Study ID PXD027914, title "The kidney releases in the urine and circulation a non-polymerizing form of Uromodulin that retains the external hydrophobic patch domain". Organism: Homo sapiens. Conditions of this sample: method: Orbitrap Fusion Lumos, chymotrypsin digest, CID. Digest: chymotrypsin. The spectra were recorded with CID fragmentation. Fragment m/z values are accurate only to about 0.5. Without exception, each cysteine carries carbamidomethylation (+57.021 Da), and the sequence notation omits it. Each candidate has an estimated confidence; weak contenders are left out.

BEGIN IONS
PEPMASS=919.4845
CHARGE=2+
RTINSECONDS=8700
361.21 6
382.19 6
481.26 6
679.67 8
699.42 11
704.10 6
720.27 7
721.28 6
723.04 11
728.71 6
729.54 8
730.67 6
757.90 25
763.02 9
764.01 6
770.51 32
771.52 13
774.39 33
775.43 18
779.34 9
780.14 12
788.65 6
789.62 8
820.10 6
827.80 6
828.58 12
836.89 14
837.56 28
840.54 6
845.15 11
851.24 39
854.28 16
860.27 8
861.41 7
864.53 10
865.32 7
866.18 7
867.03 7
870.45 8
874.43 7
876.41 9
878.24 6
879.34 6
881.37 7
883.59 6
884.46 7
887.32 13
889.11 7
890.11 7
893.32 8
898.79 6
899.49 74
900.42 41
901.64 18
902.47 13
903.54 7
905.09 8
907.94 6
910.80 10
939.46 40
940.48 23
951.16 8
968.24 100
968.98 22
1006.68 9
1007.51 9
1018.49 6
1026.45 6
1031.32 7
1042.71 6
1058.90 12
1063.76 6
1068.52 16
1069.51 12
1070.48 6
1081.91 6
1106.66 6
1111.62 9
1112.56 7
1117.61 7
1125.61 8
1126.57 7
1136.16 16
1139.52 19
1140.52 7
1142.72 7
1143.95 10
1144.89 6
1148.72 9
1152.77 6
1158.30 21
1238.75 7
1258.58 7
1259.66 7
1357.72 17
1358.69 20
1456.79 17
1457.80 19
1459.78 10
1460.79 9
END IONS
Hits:
* KSLVASLAEPDFVVTDF: 99%
Molecular formula: C85H132N18O27
Calculated mass: 1836.9509 Da
Precursor error: +1.9 ppm
Explained intensity: 31%
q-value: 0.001
Source protein: Ubiquitin-like modifier-activating enzyme 1 (UBA1, P22314)
Location: 304-320
Stretches of unproven order: K1-L7, P10-D11, T15-D16
Labelled peaks: b(9) 899.49, b(9) isotope 900.42, y(8) 939.46, b(8) 770.51, y(8) isotope 940.48, y(10) 1139.52, b(14) isotope 1457.80, b(14) 1456.79, b(13) 1357.72, y(9) 1068.52, b(16)(2+) 836.89, b(8) isotope 771.52, y(9) isotope 1069.51, b(7) 699.42, b(11) 1111.62, y(10) isotope 1140.52, b(11) isotope 1112.56, b(12) 1258.58, b(12) isotope 1259.66, y(3) 382.19